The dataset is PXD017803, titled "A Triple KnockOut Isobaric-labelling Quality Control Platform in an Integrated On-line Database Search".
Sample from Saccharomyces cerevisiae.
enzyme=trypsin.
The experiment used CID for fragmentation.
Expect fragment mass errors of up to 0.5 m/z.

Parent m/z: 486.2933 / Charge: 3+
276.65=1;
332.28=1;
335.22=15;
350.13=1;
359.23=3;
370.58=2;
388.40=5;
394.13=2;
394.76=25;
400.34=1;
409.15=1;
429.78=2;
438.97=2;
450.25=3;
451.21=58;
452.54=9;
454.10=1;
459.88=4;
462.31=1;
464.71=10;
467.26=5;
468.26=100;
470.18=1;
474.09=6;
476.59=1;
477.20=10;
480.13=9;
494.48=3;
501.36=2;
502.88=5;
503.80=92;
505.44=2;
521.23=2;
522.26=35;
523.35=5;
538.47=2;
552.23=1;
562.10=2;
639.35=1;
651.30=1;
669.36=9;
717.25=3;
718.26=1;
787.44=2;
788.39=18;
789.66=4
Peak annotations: 335.22 y3^2 | 359.23 b4^2 | 370.58 y4^2 | 394.76 b5^2 | 451.21 y1 | 468.26 b6^2 | 480.13 precursor-H2O^3 | 501.36 b2 | 503.80 b7^2 | 522.26 y2 | 523.35 y2 13C | 669.36 y3 | 717.25 b4 | 718.26 b4 13C | 788.39 b5
Leading candidate: (itraq8)-PVSEAFAK(itraq8) - very high
Modified residues: an iTRAQ 8-plex tag on the N-terminus and an iTRAQ 8-plex tag on K8
Intensity explained: 80%
Bond coverage: 5 of 7
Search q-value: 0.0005
Protein's organism: Saccharomyces cerevisiae
Residues the ladder does not order: P1-V2, S3-E4